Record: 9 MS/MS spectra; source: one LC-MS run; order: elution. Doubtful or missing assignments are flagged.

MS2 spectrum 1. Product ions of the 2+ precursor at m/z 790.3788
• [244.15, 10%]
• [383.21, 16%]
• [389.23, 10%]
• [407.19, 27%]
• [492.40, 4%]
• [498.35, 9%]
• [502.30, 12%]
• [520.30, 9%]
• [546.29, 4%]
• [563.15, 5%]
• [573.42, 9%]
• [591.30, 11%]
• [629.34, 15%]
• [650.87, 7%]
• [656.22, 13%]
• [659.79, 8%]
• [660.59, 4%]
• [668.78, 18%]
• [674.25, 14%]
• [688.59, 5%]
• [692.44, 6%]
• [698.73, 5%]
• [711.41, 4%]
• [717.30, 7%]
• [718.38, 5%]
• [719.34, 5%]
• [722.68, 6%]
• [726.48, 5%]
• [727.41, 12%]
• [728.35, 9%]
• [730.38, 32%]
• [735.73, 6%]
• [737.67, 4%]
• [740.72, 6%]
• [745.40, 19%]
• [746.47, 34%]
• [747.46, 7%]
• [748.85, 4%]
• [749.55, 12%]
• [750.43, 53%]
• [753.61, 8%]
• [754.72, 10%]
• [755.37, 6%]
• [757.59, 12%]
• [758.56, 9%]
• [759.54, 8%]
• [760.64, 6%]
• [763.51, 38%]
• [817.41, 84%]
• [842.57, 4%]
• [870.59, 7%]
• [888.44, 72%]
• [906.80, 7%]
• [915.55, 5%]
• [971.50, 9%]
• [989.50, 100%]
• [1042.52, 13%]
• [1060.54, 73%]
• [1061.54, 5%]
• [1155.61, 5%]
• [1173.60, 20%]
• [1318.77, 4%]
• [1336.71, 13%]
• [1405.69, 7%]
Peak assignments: {"989.50": "y9", "817.41": "y7", "1060.54": "y10", "888.44": "y8", "763.51": "b7", "746.47": "b7-17 or y13^2+", "730.38": "y6", "407.19": "b3", "1173.60": "y11", "745.40": "b7-18", "668.78": "y12^2+", "383.21": "y3", "629.34": "y5", "674.25": "b6-18", "1336.71": "y12", "1042.52": "y10-18", "502.30": "b4-18", "591.30": "b5", "244.15": "b2", "389.23": "b3-18", "498.35": "y4", "971.50": "y9-18", "520.30": "b4", "573.42": "b5-18", "1405.69": "b13", "692.44": "b6", "1155.61": "y11-18", "1061.54": "y10 isotope", "1318.77": "y12-18", "492.40": "a4"}
Call: SK[Formyl]YLATASTMDHAR
Certainty: 0.45
Other candidates: S[Formyl]KYLATASTMDHAR, probability 0.20; [Formyl]-SKYLATASTMDHAR, probability 0.20
The fragments leave the site open.
Measured neutral mass: 1578.743 Da

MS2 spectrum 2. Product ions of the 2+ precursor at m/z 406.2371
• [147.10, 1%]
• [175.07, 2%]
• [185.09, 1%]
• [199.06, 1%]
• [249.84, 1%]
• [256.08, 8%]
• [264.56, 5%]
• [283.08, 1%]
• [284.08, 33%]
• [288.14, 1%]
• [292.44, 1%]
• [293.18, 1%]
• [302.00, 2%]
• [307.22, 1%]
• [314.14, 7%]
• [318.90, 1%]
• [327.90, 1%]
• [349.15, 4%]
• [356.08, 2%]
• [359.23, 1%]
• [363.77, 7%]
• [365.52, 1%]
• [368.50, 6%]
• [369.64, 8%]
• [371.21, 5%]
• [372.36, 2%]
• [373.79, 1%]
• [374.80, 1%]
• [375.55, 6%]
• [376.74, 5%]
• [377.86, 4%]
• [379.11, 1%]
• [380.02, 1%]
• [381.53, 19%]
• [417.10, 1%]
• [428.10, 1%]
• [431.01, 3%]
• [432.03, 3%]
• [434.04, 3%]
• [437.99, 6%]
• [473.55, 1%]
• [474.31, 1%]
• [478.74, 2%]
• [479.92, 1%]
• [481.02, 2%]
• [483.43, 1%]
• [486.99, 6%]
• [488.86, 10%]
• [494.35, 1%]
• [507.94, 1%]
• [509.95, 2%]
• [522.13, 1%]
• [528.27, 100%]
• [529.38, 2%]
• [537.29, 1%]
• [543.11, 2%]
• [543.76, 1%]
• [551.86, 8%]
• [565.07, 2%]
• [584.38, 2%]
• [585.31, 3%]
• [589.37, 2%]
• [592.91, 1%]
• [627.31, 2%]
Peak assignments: {"528.27": "y6", "284.08": "b3", "551.86": "b7", "256.08": "a3", "314.14": "y7^2+", "363.77": "y8^2+", "437.99": "b5", "264.56": "y6^2+", "627.31": "y7", "529.38": "y6 isotope"}
Call: [Formyl]-GVVPGGGLK
Certainty: 0.90
Theoretical neutral mass: 810.4600 Da
Intensity explained: 56%
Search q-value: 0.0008
Measured neutral mass: 810.460 Da
Order not shown by the fragments: P4-G5, L8-K9

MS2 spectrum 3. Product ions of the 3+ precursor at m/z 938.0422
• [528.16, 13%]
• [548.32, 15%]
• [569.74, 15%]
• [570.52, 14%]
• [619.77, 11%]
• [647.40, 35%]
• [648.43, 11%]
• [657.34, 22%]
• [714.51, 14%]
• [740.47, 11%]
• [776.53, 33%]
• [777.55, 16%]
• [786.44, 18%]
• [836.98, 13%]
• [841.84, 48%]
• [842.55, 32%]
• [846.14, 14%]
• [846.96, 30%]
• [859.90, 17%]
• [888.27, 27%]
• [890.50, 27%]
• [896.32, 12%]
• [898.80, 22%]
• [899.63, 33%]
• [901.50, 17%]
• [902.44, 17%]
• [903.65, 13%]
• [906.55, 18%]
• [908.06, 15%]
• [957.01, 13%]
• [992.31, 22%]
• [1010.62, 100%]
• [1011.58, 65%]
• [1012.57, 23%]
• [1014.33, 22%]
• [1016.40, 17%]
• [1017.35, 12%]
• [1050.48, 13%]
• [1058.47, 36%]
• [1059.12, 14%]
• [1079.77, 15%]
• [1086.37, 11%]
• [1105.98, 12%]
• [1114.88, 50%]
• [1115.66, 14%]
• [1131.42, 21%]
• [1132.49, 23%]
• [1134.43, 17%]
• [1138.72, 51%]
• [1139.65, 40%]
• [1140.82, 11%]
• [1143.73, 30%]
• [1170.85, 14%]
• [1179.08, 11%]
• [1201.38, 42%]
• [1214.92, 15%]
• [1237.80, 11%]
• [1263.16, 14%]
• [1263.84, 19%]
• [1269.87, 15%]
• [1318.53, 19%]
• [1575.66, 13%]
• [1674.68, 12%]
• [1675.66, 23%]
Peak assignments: {"1010.62": "y9", "1011.58": "y9 isotope", "1138.72": "y10", "841.84": "y15^2+", "1139.65": "y10 isotope", "647.40": "y6", "776.53": "y7", "657.34": "b5", "1014.33": "y18^2+", "1131.42": "b9", "786.44": "b6", "906.55": "y8-17", "1016.40": "b8", "901.50": "b7", "777.55": "y7 isotope", "548.32": "y5", "528.16": "b4", "1575.66": "b13", "1017.35": "b8 isotope", "1674.68": "b14", "648.43": "y6 isotope", "1237.80": "y11"}
Call: [Formyl]-SC[Carbamidomethyl]HDEEDDDGEEEVKSFEVTGSQR
Certainty: 0.60
Other candidates: S[Formyl]C[Carbamidomethyl]HDEEDDDGEEEVKSFEVTGSQR, probability 0.20; anything else, probability 0.20
The fragments leave the site open.
Measured neutral mass: 2811.105 Da

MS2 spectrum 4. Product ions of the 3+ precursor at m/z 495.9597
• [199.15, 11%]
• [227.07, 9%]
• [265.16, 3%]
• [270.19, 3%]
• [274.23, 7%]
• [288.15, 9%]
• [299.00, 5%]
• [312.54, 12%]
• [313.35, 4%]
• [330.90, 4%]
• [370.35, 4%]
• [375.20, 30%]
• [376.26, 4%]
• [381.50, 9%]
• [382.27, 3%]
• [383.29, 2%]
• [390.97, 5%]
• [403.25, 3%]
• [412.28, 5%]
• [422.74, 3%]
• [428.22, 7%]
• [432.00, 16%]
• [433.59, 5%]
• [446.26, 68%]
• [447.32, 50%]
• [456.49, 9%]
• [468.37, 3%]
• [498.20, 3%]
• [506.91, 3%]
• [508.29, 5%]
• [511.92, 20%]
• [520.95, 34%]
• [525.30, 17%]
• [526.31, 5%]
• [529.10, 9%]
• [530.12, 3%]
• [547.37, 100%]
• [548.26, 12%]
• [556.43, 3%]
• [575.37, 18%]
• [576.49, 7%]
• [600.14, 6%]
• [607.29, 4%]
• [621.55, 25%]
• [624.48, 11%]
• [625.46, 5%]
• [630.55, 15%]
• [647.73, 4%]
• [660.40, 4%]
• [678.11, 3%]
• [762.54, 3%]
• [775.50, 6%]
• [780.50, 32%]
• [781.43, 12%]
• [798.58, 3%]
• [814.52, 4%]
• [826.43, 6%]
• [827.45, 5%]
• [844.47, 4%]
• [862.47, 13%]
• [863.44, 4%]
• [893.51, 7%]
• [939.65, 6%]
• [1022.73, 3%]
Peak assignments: {"547.37": "y5", "446.26": "y4", "520.95": "b10^2+", "375.20": "y3", "621.55": "y12-18^2+", "511.92": "b10-18^2+", "525.30": "b5", "432.00": "y8^2+", "630.55": "y12^2+", "862.47": "y8", "548.26": "y5 isotope", "199.15": "a2", "624.48": "b6", "227.07": "b2", "288.15": "y2", "428.22": "y4-18", "939.65": "b9", "775.50": "y7", "826.43": "b8", "412.28": "b4", "625.46": "b6 isotope", "526.31": "b5 isotope", "508.29": "b5-17", "863.44": "y8 isotope", "844.47": "y8-18", "376.26": "y3 isotope", "660.40": "y6", "556.43": "b11^2+", "270.19": "y2-18"}
Call: LIGQIVSS[Formyl]ITASLR
Certainty: 0.65
Other candidates: LIGQIVS[Formyl]SITASLR, probability 0.20
The fragments leave the site open.
Measured neutral mass: 1484.857 Da

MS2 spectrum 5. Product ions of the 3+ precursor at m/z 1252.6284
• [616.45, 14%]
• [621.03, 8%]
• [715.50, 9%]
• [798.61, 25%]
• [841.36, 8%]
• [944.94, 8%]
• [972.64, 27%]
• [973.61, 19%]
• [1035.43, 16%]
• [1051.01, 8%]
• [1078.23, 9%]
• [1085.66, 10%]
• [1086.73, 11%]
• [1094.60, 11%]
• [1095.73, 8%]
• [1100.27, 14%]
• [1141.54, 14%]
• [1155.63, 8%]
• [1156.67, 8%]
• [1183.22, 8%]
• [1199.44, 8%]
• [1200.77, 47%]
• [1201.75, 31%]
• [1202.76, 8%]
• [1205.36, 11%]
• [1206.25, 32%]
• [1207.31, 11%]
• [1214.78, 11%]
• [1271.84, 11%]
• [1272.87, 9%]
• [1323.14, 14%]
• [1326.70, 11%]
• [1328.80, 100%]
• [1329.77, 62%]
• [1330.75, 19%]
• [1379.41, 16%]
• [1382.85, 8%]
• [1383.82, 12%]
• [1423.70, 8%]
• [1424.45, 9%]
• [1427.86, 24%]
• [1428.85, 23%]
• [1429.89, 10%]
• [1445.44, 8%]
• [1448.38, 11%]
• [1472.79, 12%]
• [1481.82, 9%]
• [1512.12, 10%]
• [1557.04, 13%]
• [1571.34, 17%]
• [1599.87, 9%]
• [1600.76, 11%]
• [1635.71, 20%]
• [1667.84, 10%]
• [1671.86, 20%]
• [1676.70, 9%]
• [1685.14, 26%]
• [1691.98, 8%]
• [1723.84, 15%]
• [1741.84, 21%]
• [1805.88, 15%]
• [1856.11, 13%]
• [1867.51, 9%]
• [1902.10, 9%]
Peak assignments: {"1328.80": "y12", "1329.77": "y12 isotope", "1200.77": "y10", "1201.75": "y10 isotope", "972.64": "y8", "1427.86": "y13", "1428.85": "y13 isotope", "1741.84": "b15", "973.61": "y8 isotope", "1723.84": "b15-18", "616.45": "y5", "1100.27": "b19^2+", "1205.36": "b21-18^2+", "1326.70": "b24-18^2+", "1271.84": "y11 or y23^2+", "1094.60": "b9-18", "1085.66": "y9", "1599.87": "b13 or y28^2+", "715.50": "y6", "1095.73": "b9-18 isotope", "1155.63": "b20-18^2+"}
Call: EANELQQWITEKEAALTNEEVGADLEQVEVLQK selected as M+1
Certainty: 0.45
Other candidates: EANELQQWITEKEAALTN[Deamidated]EEVGADLEQVEVLQK, probability 0.25; EANELQQWITEKEAALTNEEVGADLEQ[Deamidated]VEVLQK, probability 0.05; anything else, probability 0.25
Measured neutral mass: 3754.863 Da (M+1 peak)

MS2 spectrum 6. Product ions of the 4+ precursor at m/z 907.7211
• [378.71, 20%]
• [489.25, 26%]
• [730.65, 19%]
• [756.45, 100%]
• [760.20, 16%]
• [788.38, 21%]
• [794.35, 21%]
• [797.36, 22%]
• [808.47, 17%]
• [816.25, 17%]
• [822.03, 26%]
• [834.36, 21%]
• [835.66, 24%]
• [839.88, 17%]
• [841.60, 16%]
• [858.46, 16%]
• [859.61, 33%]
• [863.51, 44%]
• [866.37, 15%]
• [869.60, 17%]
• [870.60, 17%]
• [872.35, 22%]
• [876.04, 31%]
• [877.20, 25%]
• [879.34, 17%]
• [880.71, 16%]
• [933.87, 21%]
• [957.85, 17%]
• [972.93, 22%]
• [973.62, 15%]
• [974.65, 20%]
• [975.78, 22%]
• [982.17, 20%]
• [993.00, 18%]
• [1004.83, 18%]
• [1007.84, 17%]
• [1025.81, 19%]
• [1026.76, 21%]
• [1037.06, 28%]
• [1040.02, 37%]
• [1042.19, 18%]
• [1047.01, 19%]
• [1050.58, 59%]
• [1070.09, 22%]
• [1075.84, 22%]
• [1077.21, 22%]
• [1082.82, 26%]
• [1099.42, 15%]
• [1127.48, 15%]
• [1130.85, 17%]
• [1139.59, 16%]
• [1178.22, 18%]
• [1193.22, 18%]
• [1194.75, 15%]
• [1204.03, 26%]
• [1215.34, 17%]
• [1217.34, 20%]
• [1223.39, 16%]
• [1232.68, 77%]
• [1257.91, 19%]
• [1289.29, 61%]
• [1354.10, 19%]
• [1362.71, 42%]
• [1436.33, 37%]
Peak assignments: {"756.45": "y7", "1232.68": "b22^2+", "1289.29": "b23^2+", "1050.58": "y9", "1362.71": "b24^2+", "1436.33": "b25^2+", "859.61": "b15^2+", "1204.03": "b21^2+", "489.25": "y4", "378.71": "y7^2+", "1217.34": "y22^2+", "1139.59": "b20^2+", "1194.75": "b10"}
Call: KTLTFFVNNEQQGPIAFENVEGLFFPAVSLNR selected as M+1
Certainty: 0.90
Theoretical neutral mass: 3625.8569 Da
Intensity explained: 34%
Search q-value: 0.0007
Measured neutral mass: 3626.855 Da (M+1 peak)
Order not shown by the fragments: K1-E10, Q11-I15, A16-V20, P26-V28, S29-R32

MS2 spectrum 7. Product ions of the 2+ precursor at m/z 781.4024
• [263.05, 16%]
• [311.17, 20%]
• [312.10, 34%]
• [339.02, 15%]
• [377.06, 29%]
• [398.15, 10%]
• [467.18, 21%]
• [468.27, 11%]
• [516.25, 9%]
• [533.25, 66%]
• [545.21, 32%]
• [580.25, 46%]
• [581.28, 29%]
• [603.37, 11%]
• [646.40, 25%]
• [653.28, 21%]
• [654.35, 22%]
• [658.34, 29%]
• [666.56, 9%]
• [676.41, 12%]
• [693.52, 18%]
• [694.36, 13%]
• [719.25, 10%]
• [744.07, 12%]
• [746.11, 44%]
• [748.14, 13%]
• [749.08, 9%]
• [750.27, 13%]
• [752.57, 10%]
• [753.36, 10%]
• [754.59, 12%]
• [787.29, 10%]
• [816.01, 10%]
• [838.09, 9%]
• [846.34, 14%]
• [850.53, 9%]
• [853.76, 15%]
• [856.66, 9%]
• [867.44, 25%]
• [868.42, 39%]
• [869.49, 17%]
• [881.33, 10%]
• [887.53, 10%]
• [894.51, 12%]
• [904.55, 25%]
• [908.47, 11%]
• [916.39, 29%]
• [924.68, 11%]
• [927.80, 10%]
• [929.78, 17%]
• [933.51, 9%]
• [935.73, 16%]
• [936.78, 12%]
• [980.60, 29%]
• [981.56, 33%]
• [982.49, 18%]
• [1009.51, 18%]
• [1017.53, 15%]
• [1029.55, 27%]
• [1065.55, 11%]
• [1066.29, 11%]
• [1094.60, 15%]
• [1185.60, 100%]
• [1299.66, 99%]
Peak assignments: {"1185.60": "b10", "1299.66": "b11", "533.25": "y4", "545.21": "b5", "658.34": "b6", "377.06": "y3", "916.39": "b8", "1029.55": "b9", "646.40": "y5", "904.55": "y7", "263.05": "y2", "1017.53": "y8", "398.15": "b4", "787.29": "b7", "516.25": "y4-17"}
Call: [Formyl]-LAGQFLEELRNPF
Certainty: 0.90
Theoretical neutral mass: 1560.7936 Da
Intensity explained: 39%
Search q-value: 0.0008
Measured neutral mass: 1560.790 Da
Order not shown by the fragments: L1-Q4, P12-F13

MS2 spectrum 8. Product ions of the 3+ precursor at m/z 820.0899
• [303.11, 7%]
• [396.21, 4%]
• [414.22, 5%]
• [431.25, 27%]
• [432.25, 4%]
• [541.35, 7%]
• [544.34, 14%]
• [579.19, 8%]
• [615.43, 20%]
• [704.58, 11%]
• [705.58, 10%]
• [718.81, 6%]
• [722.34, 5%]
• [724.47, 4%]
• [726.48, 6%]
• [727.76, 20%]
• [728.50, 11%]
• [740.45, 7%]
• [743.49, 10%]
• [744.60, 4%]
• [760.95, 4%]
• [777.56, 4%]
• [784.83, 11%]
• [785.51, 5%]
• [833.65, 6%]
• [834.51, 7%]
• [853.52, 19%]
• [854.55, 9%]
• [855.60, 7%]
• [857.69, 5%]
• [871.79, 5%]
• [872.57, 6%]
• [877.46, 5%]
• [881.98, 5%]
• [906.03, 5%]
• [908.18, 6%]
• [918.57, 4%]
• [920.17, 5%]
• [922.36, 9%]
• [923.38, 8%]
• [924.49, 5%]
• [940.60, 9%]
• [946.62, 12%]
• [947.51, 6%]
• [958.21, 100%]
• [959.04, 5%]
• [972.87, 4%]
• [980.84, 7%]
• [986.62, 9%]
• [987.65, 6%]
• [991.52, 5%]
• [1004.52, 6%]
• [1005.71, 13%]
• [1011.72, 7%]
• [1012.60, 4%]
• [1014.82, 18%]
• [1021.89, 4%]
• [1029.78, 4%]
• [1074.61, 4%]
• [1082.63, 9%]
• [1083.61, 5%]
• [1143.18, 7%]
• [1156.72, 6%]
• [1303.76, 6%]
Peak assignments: {"958.21": "b18^2+", "431.25": "y3", "615.43": "y5", "853.52": "b8", "1014.82": "b19^2+", "544.34": "y4", "1005.71": "b19-18^2+", "728.50": "b14-18^2+", "743.49": "y6", "854.55": "b8 isotope", "1082.63": "b11", "940.60": "b9", "922.36": "b17^2+", "1011.72": "b10", "541.35": "b5", "740.45": "b7", "726.48": "y6-17", "872.57": "y7", "414.22": "y3-17", "722.34": "b7-18", "1012.60": "b10 isotope", "744.60": "y6 isotope", "432.25": "y3 isotope", "724.47": "y12^2+"}
Call: [Formyl]-KAEALAQISAAFEDLEQALQQR
Certainty: 0.55
Other candidates: K[Formyl]AEALAQISAAFEDLEQALQQR, probability 0.15; anything else, probability 0.30
The fragments leave the site open.
Measured neutral mass: 2457.248 Da

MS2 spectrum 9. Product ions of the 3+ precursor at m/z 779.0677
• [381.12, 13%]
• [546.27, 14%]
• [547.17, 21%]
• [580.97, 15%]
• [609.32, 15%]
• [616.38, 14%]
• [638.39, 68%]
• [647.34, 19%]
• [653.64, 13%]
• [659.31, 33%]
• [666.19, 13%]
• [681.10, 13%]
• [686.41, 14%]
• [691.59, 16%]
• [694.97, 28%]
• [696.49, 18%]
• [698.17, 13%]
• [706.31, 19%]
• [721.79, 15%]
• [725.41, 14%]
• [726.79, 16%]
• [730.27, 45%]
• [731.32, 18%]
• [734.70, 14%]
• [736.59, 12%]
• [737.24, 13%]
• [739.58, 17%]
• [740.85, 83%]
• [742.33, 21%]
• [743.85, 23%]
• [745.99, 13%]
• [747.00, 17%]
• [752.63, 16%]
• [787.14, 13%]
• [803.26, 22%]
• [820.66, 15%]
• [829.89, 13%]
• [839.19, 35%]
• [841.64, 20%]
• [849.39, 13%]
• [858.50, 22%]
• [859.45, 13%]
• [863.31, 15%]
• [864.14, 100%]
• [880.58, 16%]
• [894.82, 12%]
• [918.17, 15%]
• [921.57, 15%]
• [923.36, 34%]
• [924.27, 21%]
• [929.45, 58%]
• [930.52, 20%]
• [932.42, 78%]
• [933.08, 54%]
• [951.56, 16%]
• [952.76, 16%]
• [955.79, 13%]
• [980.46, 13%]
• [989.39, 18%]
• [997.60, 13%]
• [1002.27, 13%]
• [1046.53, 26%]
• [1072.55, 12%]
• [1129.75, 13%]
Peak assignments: {"864.14": "y17^2+", "740.85": "y22^3+", "932.42": "y18^2+", "638.39": "b12-18^2+", "929.45": "y10", "730.27": "y8", "839.19": "b16^2+", "659.31": "y7", "1046.53": "y20^2+", "858.50": "y9", "803.26": "b15^2+", "547.17": "b10^2+", "930.52": "y10 isotope", "647.34": "b12^2+", "731.32": "y8 isotope", "739.58": "b14^2+", "820.66": "y16^2+", "609.32": "b6", "546.27": "y6", "1129.75": "y12", "859.45": "y9 isotope"}
Call: DGADIHSDLFISIAQAILGGTAK with a sodium ion in place of a proton (+21.982 Da); the site is not settled
Certainty: 0.90
Measured neutral mass: 2334.181 Da

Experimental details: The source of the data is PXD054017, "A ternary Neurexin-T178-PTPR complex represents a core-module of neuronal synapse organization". Organisms in this study: Mus musculus and Rattus norvegicus. Sample conditions: material: brain membrane fraction; treatment: affinity purification with anti-GBRG2; method: Orbitrap Elite, CID top10. Enzymatic digestion was performed using trypsin. Fragments were measured at unit resolution, so match them within 0.5 m/z.